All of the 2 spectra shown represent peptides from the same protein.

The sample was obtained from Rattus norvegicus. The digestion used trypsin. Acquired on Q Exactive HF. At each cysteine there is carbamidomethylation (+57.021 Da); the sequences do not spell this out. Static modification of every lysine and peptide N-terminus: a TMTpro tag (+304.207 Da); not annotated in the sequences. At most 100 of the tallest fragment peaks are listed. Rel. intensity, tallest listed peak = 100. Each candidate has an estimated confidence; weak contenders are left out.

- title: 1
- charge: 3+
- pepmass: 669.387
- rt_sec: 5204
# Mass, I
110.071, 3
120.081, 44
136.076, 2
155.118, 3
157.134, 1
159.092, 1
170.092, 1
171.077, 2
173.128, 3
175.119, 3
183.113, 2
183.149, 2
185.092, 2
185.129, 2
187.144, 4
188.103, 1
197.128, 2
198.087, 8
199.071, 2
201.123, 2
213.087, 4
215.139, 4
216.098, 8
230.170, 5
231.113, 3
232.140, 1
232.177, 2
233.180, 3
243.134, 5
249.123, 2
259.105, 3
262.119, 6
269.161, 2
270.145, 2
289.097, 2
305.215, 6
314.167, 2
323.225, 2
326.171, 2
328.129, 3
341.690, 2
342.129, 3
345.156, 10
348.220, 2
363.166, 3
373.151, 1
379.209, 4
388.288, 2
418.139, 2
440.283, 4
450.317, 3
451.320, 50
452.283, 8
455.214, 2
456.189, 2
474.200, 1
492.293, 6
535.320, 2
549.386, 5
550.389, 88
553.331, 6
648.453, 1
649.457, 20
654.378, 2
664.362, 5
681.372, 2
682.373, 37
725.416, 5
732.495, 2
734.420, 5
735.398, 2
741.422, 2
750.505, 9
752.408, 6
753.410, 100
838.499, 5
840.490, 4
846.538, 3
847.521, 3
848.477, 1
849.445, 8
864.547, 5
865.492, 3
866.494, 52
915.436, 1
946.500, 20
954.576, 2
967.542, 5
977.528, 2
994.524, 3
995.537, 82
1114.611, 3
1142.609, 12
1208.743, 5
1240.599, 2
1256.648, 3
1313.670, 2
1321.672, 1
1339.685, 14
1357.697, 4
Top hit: FTEALEFNTVVK (confidence 0.99)
Matched peaks:
mz,ion
120.081,imm(F)
157.134,int AL-CO
173.128,int TV-CO
183.113,int TV-H2O
185.129,int AL
188.103,int NT-CO
198.087,int NT-H2O
201.123,int TV
215.139,int LE-CO
216.098,int NT
243.134,int LE
262.119,int FN
305.215,cleaved tag
345.156,int FNT-H2O
363.166,int FNT
451.320,y1
452.283,b1
535.320,b2-H2O
550.389,y2
553.331,b2
649.457,y3
654.378,a3
664.362,b3-H2O
682.373,b3
725.416,a4
732.495,y4-H2O
735.398,b4-H2O
750.505,y4
753.410,b4
838.499,a5
846.538,y5-H2O
847.521,y5-NH3
848.477,b5-H2O
864.547,y5
866.494,b5
967.542,a6
977.528,b6-H2O
995.537,b6
1114.611,a7
1142.609,b7
1256.648,b8
1339.685,b9-H2O
1357.697,b9

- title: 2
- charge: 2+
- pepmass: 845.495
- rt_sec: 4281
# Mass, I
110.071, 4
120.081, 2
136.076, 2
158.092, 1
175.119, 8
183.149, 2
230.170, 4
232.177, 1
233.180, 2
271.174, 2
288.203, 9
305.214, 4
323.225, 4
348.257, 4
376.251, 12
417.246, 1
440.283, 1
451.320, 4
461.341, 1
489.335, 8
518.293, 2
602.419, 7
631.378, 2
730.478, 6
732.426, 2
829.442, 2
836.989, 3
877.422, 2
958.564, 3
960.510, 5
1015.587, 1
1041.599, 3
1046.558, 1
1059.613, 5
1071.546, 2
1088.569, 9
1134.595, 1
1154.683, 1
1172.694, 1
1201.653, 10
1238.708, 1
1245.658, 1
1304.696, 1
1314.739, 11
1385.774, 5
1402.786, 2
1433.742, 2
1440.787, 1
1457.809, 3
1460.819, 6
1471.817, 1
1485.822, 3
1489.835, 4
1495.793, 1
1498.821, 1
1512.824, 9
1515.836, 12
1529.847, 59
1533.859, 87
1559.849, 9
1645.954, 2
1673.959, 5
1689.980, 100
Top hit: ALLQNNTLTELR (confidence 0.99)
Matched peaks:
mz,ion
158.092,y1-NH3
175.119,y1
271.174,y2-NH3
288.203,y2
305.214,cleaved tag
348.257,a1
376.251,b1
417.246,y3
461.341,a2
489.335,b2
518.293,y4
602.419,b3
631.378,y5
730.478,b4
732.426,y6
829.442,y7-NH3
836.989,p-NH3++
958.564,b6
960.510,y8
1041.599,b7-H2O
1059.613,b7
1071.546,y9-NH3
1088.569,y9
1154.683,b8-H2O
1172.694,b8
1201.653,y10
1314.739,y11
1402.786,b10
1689.980,p

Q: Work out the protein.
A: Leiomodin-1 (Lmod1, A0A0G2K0D3).

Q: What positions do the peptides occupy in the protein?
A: FTEALEFNTVVK (346-357), ALLQNNTLTELR (405-416).

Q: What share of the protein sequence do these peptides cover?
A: Coverage 4% (24/595 residues).